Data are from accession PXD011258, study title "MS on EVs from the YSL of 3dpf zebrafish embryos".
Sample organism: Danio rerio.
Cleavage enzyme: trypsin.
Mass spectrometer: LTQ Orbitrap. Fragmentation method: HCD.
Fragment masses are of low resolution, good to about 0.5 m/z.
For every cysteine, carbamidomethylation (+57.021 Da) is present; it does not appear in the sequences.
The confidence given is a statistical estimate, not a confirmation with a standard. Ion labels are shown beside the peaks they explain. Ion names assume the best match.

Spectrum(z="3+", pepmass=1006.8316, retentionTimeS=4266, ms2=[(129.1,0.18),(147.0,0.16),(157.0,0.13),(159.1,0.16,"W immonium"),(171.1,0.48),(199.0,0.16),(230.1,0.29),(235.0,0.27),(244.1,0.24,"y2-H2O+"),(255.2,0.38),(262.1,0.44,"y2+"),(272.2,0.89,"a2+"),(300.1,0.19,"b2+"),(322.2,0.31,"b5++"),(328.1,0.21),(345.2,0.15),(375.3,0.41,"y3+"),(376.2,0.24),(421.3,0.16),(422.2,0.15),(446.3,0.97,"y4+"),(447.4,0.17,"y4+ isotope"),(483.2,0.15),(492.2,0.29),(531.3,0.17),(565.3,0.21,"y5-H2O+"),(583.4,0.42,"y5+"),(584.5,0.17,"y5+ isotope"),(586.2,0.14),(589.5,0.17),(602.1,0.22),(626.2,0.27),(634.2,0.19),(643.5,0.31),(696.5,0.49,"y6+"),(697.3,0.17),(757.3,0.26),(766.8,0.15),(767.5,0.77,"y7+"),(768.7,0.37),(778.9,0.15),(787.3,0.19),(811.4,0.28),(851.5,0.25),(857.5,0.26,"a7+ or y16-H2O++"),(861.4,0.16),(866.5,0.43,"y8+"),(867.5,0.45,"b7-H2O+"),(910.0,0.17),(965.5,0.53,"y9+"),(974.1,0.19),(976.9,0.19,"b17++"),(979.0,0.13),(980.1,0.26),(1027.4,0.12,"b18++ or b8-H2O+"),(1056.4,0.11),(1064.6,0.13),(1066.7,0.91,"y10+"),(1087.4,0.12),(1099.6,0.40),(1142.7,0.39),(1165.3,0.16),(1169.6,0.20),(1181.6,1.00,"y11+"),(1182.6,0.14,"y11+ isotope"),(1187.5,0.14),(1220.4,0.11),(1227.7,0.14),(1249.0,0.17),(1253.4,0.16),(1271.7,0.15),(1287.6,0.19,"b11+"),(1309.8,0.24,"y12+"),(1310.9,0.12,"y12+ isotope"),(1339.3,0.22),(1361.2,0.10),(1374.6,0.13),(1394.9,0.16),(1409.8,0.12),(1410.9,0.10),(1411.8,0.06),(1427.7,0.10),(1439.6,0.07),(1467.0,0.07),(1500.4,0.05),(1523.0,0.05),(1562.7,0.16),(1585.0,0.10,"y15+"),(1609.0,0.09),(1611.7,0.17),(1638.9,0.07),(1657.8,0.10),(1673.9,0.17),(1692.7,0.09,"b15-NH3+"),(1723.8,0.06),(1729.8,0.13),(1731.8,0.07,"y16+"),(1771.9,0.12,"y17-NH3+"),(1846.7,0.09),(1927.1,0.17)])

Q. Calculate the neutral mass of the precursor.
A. 3017.473 Da = 3 × (m/z − 1.00728).

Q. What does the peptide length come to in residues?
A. Peptide length = 27 residues.

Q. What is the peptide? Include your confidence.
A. WISKQQNCQGGFSSTQDTVVALHALSR [99%]

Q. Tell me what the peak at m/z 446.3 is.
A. What appears at m/z 446.3 is y4+, namely the last 4 residues (ALSR), charge 1+.

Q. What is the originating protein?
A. Alpha-2-macroglobulin (A2M, Q7SIH1, Bos taurus), residues 1274 to 1300.

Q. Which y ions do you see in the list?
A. y2, y3, y4, y5, y6, y7, y8, y9, y10, y11, y12, y15 and y16.

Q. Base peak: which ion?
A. The identity of the m/z 1181.6 peak is y11+: the last 11 residues (DTVVALHALSR), charge 1+.